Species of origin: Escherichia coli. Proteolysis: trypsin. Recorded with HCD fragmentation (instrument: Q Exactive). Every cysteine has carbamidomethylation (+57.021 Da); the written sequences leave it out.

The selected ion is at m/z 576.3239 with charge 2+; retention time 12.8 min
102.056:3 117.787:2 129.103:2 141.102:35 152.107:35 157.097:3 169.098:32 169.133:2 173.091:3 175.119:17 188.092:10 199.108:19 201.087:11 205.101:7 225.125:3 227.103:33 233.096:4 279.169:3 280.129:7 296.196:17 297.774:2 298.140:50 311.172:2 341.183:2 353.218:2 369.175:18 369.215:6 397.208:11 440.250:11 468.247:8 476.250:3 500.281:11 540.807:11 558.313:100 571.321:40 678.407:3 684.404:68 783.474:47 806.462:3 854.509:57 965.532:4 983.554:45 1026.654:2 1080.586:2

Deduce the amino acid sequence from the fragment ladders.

Since the precursor at m/z 576.3239 has charge 2+, its neutral mass is 1150.633 Da.

The y series goes from the C-terminus, and its starting value is water plus a proton (19.018):
y1 175.119: +156.101 = R
y? 500.281: +325.162 = a stretch that the mass alone does not identify
y? 571.321: +71.040 = A
y? 684.404: +113.083 = L/I
y? 783.474: +99.070 = V
y? 854.509: +71.035 = A
y? 983.554: +129.045 = E
Mass difference, last y ion to MH+: 168.09 = a mass that would fit A + P

b series, N-terminal end first, starting from the mass of a proton (1.007):
b2 169.098: +168.091 = a mass that would fit A + P
b3 298.140: +129.042 = E
b4 369.175: +71.035 = A
b5 468.247: +99.072 = V

The steps fix {168.091}EAVLA{325.162}R, where a mass stands for residues that they leave open. Leu and Ile weigh the same, so both are written L.

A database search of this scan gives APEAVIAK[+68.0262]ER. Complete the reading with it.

168.091 Da is AP, whose residues add up to 168.090.
325.162 Da is K[+68.0262]E, whose residues add up to 325.164.
Calculated mass 1150.635 Da; observed 1150.633 Da.

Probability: 0.99
Ions assigned: 175.119 [y1+], 500.281 [y3+], 571.321 [y4+], 684.404 [y5+], 783.474 [y6+], 854.509 [y7+], 983.554 [y8+], 540.807 [y9++], 169.098 [b2+], 298.140 [b3+], 369.175 [b4+], 468.247 [b5+], 280.129 [b3-H2O+], 141.102 [a2+], 341.183 [a4+], 440.250 [a5+], 173.091 [internal EA-CO], 199.108 [internal PE-CO], 201.087 [internal EA], 227.103 [internal PE], 397.208 [internal AK[+68.0262]E], 102.056 [immonium E]